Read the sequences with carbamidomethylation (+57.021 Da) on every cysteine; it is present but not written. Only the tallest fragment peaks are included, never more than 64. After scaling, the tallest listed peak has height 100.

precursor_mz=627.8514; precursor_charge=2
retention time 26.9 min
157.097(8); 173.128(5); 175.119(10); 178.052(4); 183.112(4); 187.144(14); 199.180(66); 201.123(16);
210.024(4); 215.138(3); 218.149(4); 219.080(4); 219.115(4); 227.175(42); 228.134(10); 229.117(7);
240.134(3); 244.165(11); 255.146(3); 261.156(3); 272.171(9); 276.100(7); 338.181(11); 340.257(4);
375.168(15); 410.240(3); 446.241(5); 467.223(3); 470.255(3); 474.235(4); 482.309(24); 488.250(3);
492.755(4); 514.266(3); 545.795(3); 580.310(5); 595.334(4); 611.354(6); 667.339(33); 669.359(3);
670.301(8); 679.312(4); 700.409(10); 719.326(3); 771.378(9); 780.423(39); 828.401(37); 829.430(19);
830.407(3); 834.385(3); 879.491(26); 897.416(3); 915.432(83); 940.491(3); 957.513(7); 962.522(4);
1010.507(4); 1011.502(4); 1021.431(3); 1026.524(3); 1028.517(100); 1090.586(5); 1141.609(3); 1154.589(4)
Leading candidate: LILSGCEPLPR, fairly confident, 90%
Calculated mass: 1253.6802 Da; Explained intensity: 57%; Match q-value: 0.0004; Neutral mass: 1253.688 Da; Order not fixed by the main ion series: P8-L9
Ions assigned:
ion	m/z
internal-LS-28	173.128
y1	175.119
internal-LS-18	183.112
a2	199.180
internal-LS	201.123
b2	227.175
y2-17	255.146
y2	272.171
b3	340.257
y4	482.309
y5	611.354
y6	771.378
y7	828.401
y8-18	897.416
y8	915.432
y9-18	1010.507
y9-18 isotope	1011.502
y9	1028.517
y10	1141.609

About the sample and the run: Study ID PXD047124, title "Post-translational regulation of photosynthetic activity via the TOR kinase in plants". Derived from Nicotiana benthamiana. Sample details: material: leaf; treatment: biotin labelling; extract: streptavidin enrichment of biotinylated proteins. Peptides were generated by digestion with trypsin. Tandem mass spectra were obtained on Q Exactive by means of HCD fragmentation.